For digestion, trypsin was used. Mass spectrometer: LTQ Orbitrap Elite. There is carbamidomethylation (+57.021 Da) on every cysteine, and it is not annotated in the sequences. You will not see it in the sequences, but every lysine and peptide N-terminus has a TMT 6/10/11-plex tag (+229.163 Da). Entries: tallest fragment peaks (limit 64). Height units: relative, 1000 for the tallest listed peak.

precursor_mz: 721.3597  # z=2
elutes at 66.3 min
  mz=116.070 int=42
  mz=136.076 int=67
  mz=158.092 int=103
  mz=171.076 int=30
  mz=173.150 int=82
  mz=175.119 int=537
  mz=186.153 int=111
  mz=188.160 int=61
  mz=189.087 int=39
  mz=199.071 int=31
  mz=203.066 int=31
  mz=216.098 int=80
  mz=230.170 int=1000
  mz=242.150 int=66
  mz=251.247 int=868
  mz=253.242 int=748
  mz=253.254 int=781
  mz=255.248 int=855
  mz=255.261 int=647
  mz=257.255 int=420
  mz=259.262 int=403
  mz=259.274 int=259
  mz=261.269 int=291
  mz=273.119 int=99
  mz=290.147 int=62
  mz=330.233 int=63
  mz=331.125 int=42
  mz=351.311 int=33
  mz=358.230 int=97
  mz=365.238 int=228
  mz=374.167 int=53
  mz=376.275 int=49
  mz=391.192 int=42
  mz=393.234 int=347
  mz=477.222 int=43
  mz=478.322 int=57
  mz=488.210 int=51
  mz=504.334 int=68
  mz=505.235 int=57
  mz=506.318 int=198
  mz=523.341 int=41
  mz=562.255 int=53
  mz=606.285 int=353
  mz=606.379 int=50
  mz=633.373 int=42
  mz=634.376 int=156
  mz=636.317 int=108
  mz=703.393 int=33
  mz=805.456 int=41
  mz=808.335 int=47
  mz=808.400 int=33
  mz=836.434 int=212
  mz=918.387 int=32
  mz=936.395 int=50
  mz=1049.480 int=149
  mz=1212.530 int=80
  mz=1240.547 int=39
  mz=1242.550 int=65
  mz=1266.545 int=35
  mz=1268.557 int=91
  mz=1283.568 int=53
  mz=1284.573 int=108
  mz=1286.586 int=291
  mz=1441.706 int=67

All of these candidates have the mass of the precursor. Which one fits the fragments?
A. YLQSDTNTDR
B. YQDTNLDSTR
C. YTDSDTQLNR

Pick A, YLQSDTNTDR.

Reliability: confident, 99%
Labelled peaks:
immonium Y 136.076
y1-NH3 158.092
y1 175.119
cleaved tag 230.170
y2-NH3 273.119
y2 290.147
internal-QSD 331.125
a1 365.238
y3-NH3 374.167
y3 391.192
b1 393.234
a2 478.322
y4-NH3 488.210
y4 505.235
b2 506.318
y5 606.285
a3 606.379
b3 634.376
b4-H2O 703.393
y7 808.335
b5 836.434
y8-H2O 918.387
y8 936.395
y9 1049.480
parent 1441.706